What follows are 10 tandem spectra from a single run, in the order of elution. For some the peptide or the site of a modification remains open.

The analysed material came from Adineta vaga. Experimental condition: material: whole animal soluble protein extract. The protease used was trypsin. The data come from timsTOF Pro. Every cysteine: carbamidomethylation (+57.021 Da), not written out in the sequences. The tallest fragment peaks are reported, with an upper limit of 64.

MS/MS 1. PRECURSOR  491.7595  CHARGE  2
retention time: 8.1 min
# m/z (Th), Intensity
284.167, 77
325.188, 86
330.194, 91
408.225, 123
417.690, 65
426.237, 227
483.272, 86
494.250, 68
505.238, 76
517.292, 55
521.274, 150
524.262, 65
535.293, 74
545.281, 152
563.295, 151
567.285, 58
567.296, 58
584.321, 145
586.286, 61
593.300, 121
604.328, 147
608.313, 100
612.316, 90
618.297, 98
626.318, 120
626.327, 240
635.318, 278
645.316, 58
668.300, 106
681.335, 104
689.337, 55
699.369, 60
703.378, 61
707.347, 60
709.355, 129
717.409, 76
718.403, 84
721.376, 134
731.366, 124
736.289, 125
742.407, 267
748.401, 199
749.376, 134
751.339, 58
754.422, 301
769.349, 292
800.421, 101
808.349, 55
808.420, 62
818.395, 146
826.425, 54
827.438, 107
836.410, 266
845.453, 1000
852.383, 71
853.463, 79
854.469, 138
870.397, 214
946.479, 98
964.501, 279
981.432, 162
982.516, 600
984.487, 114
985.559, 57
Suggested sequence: HPINTWSK, probability 99%
Marked peaks: 325.188 int(PIN), 330.194 b3-H2O, 426.237 int(PINT), 521.274 y4, 545.281 b5-H2O, 563.295 b5, 612.316 int(PINTW), 635.318 y5, 721.376 a6, 731.366 b6-H2O, 748.401 y6, 749.376 b6, 818.395 b7-H2O, 827.438 y7-H2O, 836.410 b7, 845.453 y7, 982.516 parent

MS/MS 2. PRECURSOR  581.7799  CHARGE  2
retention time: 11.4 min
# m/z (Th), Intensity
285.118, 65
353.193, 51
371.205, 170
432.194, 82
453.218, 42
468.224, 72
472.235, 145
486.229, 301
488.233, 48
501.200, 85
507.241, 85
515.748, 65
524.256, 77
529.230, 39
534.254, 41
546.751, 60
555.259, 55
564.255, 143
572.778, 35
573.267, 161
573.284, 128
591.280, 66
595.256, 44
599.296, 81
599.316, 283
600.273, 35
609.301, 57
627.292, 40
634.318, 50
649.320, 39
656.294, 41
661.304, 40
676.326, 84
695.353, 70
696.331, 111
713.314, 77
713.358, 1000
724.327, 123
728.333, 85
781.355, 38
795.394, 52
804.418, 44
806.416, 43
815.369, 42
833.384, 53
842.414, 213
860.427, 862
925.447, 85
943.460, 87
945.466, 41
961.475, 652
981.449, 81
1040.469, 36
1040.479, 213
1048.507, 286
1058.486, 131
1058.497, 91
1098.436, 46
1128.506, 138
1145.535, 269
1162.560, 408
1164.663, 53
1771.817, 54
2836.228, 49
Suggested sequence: NSTFNIDHSK, probability 99%
Marked peaks: 285.118 b3-H2O, 353.193 y3-H2O, 371.205 y3, 468.224 y4-H2O, 472.235 y8-H2O++, 486.229 y4, 515.748 y9-H2O++, 572.778 parent-H2O++, 573.267 parent-NH3++, 599.316 y5, 695.353 y6-H2O, 696.331 y6-NH3, 713.358 y6, 842.414 y7-H2O, 860.427 y7, 943.460 y8-H2O, 961.475 y8, 1048.507 y9

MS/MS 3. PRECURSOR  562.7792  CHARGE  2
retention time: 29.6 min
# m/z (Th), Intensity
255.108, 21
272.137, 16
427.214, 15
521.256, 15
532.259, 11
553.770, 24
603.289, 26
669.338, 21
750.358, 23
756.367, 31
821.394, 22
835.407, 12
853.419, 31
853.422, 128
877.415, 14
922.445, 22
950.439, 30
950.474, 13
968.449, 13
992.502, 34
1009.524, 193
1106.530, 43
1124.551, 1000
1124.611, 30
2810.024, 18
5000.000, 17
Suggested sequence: DRPSFFAER, probability 99%
Marked peaks: 255.108 b2-NH3, 272.137 b2, 427.214 y7++, 553.770 parent-H2O++, 603.289 b5, 669.338 y5, 750.358 b6, 756.367 y6, 821.394 b7, 835.407 y7-H2O, 853.419 y7, 922.445 a8, 950.439 b8, 992.502 y8-NH3, 1009.524 y8, 1124.551 parent

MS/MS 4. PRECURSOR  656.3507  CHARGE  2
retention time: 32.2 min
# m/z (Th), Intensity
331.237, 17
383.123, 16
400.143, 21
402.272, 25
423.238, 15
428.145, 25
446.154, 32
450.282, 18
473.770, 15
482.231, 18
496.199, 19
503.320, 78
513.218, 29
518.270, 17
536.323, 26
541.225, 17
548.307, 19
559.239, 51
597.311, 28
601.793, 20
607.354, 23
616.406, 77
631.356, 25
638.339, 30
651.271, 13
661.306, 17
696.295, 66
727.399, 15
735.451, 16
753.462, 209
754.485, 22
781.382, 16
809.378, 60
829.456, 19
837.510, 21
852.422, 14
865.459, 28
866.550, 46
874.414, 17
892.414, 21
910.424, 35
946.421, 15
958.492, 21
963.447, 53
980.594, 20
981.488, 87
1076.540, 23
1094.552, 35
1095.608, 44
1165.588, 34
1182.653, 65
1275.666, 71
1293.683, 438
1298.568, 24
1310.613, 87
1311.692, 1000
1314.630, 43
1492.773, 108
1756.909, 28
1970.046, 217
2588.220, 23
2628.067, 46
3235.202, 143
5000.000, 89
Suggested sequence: ESDNIHITALAK, probability 99%
Marked peaks: 331.237 y3, 402.272 y4, 423.238 int(HITA), 428.145 b4-H2O, 446.154 b4, 482.231 b9-H2O++, 503.320 y5, 541.225 b5-H2O, 548.307 y10++, 559.239 b5, 616.406 y6, 696.295 b6, 735.451 y7-H2O, 753.462 y7, 781.382 a7, 809.378 b7, 866.550 y8, 892.414 b8-H2O, 910.424 b8, 963.447 b9-H2O, 980.594 y9, 1076.540 b10-H2O, 1094.552 b10, 1095.608 y10, 1165.588 b11, 1182.653 y11, 1311.692 parent

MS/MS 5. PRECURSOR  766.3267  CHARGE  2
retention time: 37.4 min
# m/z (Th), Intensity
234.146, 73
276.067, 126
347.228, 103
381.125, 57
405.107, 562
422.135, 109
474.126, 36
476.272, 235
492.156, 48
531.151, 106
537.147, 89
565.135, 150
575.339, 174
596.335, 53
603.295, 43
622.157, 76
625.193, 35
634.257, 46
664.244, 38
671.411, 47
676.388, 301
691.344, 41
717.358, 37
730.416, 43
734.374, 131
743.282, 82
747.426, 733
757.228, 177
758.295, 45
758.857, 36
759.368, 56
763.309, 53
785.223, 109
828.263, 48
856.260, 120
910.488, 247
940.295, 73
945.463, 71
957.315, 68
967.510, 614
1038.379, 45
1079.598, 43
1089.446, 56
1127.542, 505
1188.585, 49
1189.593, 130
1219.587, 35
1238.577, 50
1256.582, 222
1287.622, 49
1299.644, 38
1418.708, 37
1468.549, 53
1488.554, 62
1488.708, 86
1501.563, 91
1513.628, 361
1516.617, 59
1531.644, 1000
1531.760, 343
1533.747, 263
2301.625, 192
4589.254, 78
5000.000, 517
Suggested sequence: CDECGYATVELSK, probability 99%
Marked peaks: 234.146 y2, 276.067 b2, 347.228 y3, 381.125 int(CGY), 405.107 b3, 476.272 y4, 537.147 a4, 565.135 b4, 575.339 y5, 622.157 b5, 676.388 y6, 747.426 y7, 757.228 a6, 785.223 b6, 828.263 a7, 856.260 b7, 910.488 y8, 957.315 b8, 967.510 y9, 1127.542 y10, 1238.577 y11-H2O, 1256.582 y11, 1531.644 parent

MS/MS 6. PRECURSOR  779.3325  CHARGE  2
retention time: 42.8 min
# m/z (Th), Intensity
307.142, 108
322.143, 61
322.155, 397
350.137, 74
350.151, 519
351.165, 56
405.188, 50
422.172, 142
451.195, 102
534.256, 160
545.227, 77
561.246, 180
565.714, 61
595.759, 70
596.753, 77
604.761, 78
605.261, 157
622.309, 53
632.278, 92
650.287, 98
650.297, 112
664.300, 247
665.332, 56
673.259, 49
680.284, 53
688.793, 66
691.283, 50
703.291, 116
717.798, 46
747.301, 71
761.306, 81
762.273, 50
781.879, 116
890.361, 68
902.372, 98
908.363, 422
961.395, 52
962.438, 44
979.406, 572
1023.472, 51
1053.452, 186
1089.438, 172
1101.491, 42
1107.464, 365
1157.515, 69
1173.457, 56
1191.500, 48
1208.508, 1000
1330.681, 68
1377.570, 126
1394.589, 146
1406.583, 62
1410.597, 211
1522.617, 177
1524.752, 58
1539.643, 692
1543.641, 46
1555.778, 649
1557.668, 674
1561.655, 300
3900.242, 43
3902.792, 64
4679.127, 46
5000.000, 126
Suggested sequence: YWTQAEDELDCK, probability 99%
Marked peaks: 307.142 y2, 322.155 a2, 350.151 b2, 422.172 y3, 451.195 b3, 545.227 y9-H2O++, 561.246 b4-H2O, 595.759 y10-H2O++, 604.761 y10++, 632.278 b5-H2O, 650.297 b5, 664.300 y5, 688.793 y11-H2O++, 761.306 y6-H2O, 890.361 y7-H2O, 908.363 y7, 961.395 y8-H2O, 979.406 y8, 1089.438 y9-H2O, 1107.464 y9, 1191.500 y10-NH3, 1208.508 y10, 1377.570 y11-NH3, 1394.589 y11

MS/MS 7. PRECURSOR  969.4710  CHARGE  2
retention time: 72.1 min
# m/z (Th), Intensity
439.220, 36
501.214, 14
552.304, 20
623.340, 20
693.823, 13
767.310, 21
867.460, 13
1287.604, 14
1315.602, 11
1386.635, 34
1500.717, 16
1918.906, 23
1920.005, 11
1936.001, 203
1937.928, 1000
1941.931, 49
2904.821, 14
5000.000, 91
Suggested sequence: FMRPFYNDMIAIYEK, probability 90%
Marked peaks: 439.220 y3, 552.304 y4, 623.340 y5, 693.823 b11++, 867.460 y7, 1287.604 a10, 1315.602 b10, 1386.635 b11, 1937.928 parent

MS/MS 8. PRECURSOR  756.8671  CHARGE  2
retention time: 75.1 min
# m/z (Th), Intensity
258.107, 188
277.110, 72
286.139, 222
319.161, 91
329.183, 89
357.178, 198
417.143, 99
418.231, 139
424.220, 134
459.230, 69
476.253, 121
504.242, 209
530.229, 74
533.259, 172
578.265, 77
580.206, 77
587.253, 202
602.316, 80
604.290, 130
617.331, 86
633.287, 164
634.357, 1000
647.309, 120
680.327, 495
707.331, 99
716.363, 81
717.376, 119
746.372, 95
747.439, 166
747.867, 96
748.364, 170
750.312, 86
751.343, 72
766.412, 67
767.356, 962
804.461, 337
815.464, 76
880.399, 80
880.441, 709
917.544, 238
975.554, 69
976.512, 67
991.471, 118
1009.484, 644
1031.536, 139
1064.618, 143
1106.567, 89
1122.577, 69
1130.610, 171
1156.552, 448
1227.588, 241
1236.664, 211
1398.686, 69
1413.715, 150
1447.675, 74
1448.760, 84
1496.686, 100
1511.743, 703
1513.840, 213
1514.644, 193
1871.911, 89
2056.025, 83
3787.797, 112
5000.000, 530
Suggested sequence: VGEAFEISFDVDGK, probability 99%
Marked peaks: 258.107 int(GEA), 286.139 b3, 319.161 y3, 329.183 a4, 357.178 b4, 418.231 y4, 476.253 a5, 504.242 b5, 533.259 y5, 633.287 b6, 680.327 y6, 707.331 y13++, 746.372 b7, 747.867 parent-H2O++, 748.364 parent-H2O++ isotope, 767.356 y7, 880.441 y8, 991.471 y9-H2O, 1009.484 y9, 1156.552 y10, 1227.588 y11

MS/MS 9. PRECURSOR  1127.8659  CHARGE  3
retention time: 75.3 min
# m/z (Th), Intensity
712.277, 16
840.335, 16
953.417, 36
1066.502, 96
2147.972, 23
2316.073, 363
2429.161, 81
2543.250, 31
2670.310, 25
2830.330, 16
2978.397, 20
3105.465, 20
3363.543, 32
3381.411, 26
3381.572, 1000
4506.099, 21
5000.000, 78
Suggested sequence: FEQFCQLLPAGSDCQAAGITPTHCTVLTMK, probability 60%
Marked peaks: 712.277 b5, 840.335 b6, 953.417 b7, 1066.502 b8, 2147.972 y20, 2316.073 y22, 2429.161 y23, 2670.310 y25, 2830.330 y26, 3105.465 y28, 3381.572 parent

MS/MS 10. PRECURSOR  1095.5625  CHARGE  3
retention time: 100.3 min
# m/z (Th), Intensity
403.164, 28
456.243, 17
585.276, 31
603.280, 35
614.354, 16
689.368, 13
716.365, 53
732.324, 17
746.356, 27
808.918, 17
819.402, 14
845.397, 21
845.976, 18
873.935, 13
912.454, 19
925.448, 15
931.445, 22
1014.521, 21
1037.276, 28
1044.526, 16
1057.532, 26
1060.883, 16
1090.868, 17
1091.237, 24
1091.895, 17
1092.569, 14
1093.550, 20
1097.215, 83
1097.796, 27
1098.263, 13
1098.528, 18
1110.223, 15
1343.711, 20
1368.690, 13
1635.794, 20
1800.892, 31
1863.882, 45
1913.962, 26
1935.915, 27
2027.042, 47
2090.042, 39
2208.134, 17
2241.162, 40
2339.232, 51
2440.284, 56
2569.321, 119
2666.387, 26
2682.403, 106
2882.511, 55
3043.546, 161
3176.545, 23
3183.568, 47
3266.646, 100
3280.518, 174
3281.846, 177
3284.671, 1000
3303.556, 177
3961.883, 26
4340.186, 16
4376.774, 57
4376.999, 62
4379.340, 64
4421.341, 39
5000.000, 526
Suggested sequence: IECSLLETQLALLSHIAANYLNAGWEAKR, probability 90%
Marked peaks: 403.164 b3, 585.276 b5-H2O, 603.280 b5, 689.368 y5, 716.365 b6, 845.397 b7, 931.445 y8, 1044.526 y9, 1800.892 y16, 1913.962 y17, 2027.042 y18, 2241.162 b20, 2339.232 y21, 2440.284 y22, 2569.321 y23, 2682.403 y24, 2882.511 y26, 3284.671 parent